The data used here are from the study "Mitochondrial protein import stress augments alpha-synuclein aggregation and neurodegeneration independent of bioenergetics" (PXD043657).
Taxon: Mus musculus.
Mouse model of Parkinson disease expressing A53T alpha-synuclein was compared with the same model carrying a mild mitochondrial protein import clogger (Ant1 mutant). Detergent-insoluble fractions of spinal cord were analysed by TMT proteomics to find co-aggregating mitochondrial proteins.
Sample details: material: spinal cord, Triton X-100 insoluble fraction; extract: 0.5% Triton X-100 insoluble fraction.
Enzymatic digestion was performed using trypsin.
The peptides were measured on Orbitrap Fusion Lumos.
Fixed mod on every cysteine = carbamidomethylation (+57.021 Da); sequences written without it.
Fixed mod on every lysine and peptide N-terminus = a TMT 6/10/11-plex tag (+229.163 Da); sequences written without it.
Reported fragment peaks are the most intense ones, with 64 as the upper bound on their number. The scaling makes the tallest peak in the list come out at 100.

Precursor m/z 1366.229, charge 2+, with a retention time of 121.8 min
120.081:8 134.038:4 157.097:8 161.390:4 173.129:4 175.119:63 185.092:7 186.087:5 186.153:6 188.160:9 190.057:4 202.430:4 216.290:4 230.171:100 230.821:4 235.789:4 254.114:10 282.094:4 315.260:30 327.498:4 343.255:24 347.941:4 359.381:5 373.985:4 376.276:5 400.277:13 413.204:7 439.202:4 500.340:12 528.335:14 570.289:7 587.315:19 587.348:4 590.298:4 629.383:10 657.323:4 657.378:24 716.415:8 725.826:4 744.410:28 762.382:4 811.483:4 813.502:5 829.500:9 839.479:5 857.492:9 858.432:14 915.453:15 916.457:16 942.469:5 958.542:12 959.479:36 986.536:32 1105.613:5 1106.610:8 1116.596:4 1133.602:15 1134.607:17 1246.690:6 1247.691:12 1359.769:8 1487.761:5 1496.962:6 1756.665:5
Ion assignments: y1 (175.119); y5 (587.315); y8 (858.432); y9 (959.479); b1 (343.255); b2 (400.277); b3 (528.335); b4 (657.378); b5 (744.410); b6 (857.492); b7 (986.536); b8 (1133.602); b9 (1246.690); b10 (1359.769); y5-17 (570.289); y6-17 (657.323); b6-18 (839.479); a1 (315.260); a3 (500.340); a4 (629.383); a5 (716.415); a6 (829.500); a7 (958.542); a8 (1105.613); PS-28 internal (157.097); PS internal (185.092); GQ internal (186.087); PSID internal (413.204); F immonium (120.081); cleaved tag (230.171); b8 isotope (1134.607)
Sequence: IGQESLEFILVQADTPSSPSIDR (confidence 99%)
PTMs: only the fixed ones
Molecular formula: C117[13C]4H196N29[15N]O41
Calculated mass: 2730.4279 Da
Backbone bonds with an ion: 14 of 22
Source protein: Neural cell adhesion molecule 1 (Ncam1, P13595)
Protein's organism: Mus musculus
Precursor neutral mass: 2730.443 Da
Order not shown by the fragments: V11-D14, P16-S18, P19-D22